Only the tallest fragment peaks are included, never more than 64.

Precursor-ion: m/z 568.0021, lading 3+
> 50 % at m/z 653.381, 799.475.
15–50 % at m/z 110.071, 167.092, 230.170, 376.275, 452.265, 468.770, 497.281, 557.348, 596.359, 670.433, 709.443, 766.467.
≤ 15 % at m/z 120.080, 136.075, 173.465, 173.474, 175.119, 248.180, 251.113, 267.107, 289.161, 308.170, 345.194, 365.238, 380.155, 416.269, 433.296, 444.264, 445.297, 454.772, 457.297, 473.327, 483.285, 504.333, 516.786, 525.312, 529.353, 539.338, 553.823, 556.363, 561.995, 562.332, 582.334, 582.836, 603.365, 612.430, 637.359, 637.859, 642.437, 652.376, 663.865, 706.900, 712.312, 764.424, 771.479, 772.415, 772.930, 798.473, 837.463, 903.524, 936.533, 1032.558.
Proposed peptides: no peptide assigned
Measured neutral mass: 1700.984 Da

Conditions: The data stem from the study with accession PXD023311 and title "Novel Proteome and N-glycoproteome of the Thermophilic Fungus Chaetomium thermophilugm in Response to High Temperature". The sample derives from Thermochaetoides thermophila. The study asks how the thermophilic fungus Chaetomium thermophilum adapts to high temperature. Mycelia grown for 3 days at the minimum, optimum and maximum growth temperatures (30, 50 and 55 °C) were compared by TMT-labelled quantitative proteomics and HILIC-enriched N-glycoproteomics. Sample details: strain: CGMCC 3.17990; material: mycelium; medium: CCM medium; time: 3 days growth; temperature: 30, 50 and 55 °C mixed in one TMT set; fraction: 4. Peptides were produced with trypsin as the protease. Fragmentation: HCD; instrument: Q Exactive Plus.